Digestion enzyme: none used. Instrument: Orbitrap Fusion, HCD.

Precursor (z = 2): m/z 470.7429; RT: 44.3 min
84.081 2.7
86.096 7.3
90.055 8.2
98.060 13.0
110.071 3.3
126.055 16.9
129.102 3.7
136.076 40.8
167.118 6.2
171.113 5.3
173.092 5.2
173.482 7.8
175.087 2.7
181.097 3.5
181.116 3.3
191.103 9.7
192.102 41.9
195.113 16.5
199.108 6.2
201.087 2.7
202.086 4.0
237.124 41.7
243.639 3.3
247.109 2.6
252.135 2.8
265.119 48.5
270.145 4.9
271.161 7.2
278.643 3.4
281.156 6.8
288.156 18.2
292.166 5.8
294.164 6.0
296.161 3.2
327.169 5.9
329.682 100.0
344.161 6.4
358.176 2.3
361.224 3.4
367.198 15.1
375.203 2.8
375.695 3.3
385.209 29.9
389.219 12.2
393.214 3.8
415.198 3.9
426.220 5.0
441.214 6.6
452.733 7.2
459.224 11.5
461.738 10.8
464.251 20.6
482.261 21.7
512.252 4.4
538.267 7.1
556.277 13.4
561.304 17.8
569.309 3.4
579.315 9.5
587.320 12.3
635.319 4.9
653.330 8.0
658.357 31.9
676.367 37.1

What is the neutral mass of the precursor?
939.471 Da, which is the difference m/z − 1.00728 multiplied by 2.

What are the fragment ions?
mz,ion
90.055,y1
136.076,imm(Y)
167.118,int. PP-CO
171.113,int. TP-CO
173.092,y2-H2O
181.097,int. TP-H2O
191.103,y2
195.113,int. PP
199.108,int. TP
237.124,a2
247.109,b2-H2O
265.119,b2
270.145,y3-H2O
288.156,y3
292.166,int. PPP
296.161,int. TPP
344.161,b3-H2O
367.198,y4-H2O
385.209,y4
389.219,int. PPPP
393.214,int. TPPP
441.214,b4-H2O
459.224,b4
461.738,p-H2O++
464.251,y5-H2O
482.261,y5
538.267,b5-H2O
556.277,b5
561.304,y6-H2O
579.315,y6
587.320,int. PPPPPT
635.319,b6-H2O
653.330,b6
658.357,y7-H2O
676.367,y7

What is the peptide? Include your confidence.
YTPPPPPTA, very high

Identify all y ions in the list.
y1, y2, y3, y4, y5, y6 and y7.